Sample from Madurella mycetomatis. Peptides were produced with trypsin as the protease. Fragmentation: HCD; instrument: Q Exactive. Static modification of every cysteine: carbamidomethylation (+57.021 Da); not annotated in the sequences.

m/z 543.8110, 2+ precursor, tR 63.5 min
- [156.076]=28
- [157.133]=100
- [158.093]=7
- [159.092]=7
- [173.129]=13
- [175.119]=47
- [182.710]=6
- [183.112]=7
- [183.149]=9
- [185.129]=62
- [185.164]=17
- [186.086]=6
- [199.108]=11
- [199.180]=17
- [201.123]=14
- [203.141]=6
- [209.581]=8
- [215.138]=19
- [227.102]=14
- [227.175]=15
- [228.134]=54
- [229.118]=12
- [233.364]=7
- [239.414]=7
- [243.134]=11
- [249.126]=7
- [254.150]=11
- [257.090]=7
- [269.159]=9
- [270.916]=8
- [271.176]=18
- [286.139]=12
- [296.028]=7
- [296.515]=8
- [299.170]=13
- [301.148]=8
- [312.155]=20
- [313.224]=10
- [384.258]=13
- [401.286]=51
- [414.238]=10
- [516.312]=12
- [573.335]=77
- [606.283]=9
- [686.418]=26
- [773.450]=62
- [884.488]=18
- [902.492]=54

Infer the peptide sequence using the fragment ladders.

For the precursor at m/z 543.8110 in charge state 2+, the neutral mass is 1085.607 Da.

From a start of water plus a proton (19.018), the y ions read from the C-terminal end:
y1 175.119: +156.101 = R
y3 401.286: +226.167 = a mass that would fit L/I + L/I
y4 516.312: +115.026 = D
y5 573.335: +57.023 = G
y6 686.418: +113.083 = L/I
y7 773.450: +87.032 = S
y8 902.492: +129.042 = E
MH+ - last y ion: 184.12 = a mass that would fit A + L/I

Partial sequence: <gap 184.12>ESLGD<gap 226.167>R. Any L could be I.

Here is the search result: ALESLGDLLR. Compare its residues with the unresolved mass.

The gap of 184.12 is AL, calculated 184.121.
The gap of 226.167 is LL, calculated 226.168.
The peptide's calculated mass is 1085.608 Da.

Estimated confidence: 0.99
Fragment matches:
- 175.119: y1
- 401.286: y3
- 516.312: y4
- 573.335: y5
- 686.418: y6
- 773.450: y7
- 902.492: y8
- 185.129: b2
- 158.093: y1-NH3
- 271.176: y2-NH3
- 384.258: y3-NH3
- 884.488: y8-H2O
- 157.133: a2
- 173.129: int(SL-CO)
- 183.112: int(SL-H2O)
- 199.180: int(LL-CO)
- 201.123: int(SL)
- 215.138: int(LE-CO)
- 227.175: int(LL)
- 229.118: int(DL)
- 243.134: int(LE)
- 286.139: int(LGD)